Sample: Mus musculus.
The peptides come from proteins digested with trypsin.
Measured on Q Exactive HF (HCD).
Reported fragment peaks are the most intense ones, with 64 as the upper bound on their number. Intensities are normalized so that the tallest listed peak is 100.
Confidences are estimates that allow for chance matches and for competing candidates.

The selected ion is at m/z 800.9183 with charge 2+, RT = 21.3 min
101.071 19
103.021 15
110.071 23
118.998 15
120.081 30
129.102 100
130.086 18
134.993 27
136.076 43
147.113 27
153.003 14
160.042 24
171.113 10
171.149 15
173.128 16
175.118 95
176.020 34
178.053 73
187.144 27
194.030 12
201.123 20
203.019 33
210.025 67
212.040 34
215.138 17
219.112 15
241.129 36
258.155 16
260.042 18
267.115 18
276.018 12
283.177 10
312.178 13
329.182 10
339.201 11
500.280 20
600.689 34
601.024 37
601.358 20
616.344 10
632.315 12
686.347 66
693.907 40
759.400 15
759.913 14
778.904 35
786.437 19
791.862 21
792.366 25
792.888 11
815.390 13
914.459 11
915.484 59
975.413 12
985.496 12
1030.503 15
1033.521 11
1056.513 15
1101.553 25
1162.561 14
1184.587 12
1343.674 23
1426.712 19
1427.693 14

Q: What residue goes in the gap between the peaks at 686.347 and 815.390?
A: That is a gap of 129.043, so it matches glutamate (E) (residue mass 129.043).

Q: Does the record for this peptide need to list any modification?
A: None to report.

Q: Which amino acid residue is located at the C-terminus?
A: Arginine (R).

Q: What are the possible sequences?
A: TRLEADEVAAQLER (very high)

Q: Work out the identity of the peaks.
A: 175.12 (y1); 616.34 (y5); 786.44 (y7); 915.48 (y8); 1030.50 (y9); 1101.55 (y10); 1343.67 (y12); 258.16 (b2); 500.28 (b4); 686.35 (b6); 815.39 (b7); 914.46 (b8); 985.50 (b9); 1056.51 (b10); 1184.59 (b11); 1426.71 (b13); 241.13 (b2-NH3); 101.07 (imm. Q)

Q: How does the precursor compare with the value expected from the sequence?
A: Calc. m/z 800.9181, error +0.2 ppm.

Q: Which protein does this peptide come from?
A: Outer dense fiber protein 2 (Odf2, A3KGV1), residues 553 to 566.

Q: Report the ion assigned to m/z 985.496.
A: Peak at m/z 985.496, assigned b9: the first 9 residues (TRLEADEVA), charge 1+.